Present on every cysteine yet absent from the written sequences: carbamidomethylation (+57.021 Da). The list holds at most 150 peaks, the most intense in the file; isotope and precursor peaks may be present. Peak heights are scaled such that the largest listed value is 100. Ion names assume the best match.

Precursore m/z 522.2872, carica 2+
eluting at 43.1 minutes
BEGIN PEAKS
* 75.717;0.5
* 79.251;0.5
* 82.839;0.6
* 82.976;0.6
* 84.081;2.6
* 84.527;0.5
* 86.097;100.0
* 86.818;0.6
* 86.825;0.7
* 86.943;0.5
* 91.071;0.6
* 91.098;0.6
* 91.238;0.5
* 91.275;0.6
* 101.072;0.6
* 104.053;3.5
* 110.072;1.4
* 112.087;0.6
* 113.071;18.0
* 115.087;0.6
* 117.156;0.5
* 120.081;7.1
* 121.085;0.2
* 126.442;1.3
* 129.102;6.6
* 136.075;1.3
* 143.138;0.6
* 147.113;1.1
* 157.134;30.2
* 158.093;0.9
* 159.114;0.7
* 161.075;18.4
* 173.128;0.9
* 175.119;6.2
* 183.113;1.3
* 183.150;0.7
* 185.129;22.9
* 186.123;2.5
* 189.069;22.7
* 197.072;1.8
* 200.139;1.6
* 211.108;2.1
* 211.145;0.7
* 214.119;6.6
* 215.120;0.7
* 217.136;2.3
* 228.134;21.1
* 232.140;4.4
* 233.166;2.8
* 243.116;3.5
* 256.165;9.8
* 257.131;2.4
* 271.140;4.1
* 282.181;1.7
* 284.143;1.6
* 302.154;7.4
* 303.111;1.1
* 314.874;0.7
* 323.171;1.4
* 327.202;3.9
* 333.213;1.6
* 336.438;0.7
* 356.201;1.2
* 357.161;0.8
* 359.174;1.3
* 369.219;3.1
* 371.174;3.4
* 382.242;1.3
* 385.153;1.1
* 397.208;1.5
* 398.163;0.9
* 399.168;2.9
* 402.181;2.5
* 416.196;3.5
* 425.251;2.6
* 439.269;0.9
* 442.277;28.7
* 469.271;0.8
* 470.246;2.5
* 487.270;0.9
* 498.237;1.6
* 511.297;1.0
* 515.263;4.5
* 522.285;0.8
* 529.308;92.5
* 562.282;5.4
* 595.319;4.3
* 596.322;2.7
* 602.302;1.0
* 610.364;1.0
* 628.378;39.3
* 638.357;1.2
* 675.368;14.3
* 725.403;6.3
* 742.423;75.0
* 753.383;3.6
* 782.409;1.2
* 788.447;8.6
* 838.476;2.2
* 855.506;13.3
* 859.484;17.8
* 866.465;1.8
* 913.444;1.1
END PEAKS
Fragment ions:
175.119  y1 +R
232.140  y2 +G
442.277  y4 +PI
529.308  y5 +S
628.378  y6 +V
742.423  y7 +N
855.506  y8 +I
189.069  b2 +GM
302.154  b3 +I
416.196  b4 +N
515.263  b5 +V
602.302  b6 +S
158.093  y1-NH3
425.251  y4-NH3
511.297  y5-H2O
610.364  y6-H2O
838.476  y8-NH3
284.143  b3-H2O
399.168  b4-NH3
498.237  b5-NH3
161.075  a2
487.270  a5
522.285  precursor²⁺
183.150  internal PI-CO
186.123  internal NV-CO
200.139  internal IN-CO
211.145  internal PI
214.119  internal NV
228.134  internal IN
327.202  internal INV
359.174  internal MIN
86.097  Imm-L/I
104.053  Imm-M
112.087  Imm-R-NH3
215.120  internal NV M+1
Best hit: GMINVSPIGR - 99%
PTMs: none
Bonds covered: 7 of 9
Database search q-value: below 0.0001
Protein: Phosphomannomutase (SMACR_00611, A0A8S8ZKK7)
Species: Sordaria macrospora
Precursor neutral mass: 1042.560 Da
Peptide ends: one end was not made by the enzyme
Order taken from the database: G1-M2, P7-I8

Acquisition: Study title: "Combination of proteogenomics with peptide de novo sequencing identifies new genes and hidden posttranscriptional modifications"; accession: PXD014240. The sample was prepared from Sordaria macrospora. Protease used: trypsin.